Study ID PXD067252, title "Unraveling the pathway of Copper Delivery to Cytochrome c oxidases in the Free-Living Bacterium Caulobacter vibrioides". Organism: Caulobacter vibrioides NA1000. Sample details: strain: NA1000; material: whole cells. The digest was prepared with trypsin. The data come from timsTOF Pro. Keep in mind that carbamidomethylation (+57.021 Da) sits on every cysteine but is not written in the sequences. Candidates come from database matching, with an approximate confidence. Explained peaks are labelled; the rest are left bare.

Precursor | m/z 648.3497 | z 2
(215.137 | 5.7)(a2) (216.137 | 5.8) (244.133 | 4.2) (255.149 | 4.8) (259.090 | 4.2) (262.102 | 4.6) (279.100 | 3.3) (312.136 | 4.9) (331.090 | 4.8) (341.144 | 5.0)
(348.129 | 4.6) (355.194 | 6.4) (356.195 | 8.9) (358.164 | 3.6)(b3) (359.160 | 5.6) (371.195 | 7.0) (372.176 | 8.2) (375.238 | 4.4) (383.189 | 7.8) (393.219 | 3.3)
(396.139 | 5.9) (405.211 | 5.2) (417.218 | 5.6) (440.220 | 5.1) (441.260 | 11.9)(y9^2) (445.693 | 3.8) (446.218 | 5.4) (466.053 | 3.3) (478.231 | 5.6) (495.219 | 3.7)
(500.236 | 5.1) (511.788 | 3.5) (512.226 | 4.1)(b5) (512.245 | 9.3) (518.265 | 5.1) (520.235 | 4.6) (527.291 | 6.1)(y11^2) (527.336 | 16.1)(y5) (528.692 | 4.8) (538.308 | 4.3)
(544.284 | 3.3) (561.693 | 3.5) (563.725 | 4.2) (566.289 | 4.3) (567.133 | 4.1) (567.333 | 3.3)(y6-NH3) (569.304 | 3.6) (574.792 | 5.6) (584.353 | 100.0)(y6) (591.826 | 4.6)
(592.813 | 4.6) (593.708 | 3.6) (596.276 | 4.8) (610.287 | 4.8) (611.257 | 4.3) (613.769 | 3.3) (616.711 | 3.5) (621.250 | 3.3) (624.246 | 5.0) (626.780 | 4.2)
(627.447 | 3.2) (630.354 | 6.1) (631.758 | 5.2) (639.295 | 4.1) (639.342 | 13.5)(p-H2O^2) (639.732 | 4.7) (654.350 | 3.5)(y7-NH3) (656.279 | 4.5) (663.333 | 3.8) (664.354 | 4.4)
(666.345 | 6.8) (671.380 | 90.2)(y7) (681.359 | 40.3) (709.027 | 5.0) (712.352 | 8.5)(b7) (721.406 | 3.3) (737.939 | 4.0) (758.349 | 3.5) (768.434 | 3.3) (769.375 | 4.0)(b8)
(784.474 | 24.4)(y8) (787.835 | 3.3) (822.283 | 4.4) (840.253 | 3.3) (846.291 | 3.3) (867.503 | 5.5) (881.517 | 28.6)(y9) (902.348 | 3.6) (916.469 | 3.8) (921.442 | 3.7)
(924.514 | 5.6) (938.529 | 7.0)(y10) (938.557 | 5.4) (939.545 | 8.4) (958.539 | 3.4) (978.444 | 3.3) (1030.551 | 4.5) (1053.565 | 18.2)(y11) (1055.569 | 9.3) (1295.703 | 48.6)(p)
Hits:
  LEDGPISGPAAIR, probability 0.99
Molecular formula: C56H94N16O19
Monoisotopic mass: 1294.6881 Da
Precursor mass error: -2.5 ppm
Share of listed intensity explained: 48%
Bond coverage: 7 of 12
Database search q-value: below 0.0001
Taxon: Caulobacter vibrioides
Measured neutral mass: 1294.685 Da